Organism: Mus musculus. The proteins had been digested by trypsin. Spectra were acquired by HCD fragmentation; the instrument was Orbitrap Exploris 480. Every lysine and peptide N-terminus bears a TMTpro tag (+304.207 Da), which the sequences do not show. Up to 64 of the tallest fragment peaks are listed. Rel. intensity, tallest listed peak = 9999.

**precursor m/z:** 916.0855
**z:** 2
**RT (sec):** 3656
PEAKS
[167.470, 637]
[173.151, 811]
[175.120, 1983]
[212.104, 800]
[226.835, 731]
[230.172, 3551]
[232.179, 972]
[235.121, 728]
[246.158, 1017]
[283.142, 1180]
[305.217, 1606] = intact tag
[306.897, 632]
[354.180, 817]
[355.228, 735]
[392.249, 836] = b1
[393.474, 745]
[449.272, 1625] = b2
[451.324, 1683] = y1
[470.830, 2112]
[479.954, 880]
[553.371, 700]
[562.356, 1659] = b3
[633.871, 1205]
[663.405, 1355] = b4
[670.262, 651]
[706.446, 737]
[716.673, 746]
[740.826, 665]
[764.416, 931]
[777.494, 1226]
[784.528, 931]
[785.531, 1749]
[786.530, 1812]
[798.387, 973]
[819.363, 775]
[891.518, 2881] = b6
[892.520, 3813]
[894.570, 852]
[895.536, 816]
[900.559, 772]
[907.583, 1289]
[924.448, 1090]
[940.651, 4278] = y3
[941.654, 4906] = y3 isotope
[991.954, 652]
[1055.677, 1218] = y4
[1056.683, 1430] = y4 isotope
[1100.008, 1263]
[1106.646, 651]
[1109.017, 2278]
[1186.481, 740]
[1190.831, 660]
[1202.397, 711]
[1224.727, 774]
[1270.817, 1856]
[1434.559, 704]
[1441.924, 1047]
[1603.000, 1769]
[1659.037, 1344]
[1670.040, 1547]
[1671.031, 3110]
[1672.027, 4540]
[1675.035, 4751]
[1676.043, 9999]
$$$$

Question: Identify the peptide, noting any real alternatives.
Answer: SGITLDGKK - high, 99%

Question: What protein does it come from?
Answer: Monofunctional C1-tetrahydrofolate synthase, mitochondrial (Mthfd1l, Q3V3R1), residues 213 to 221.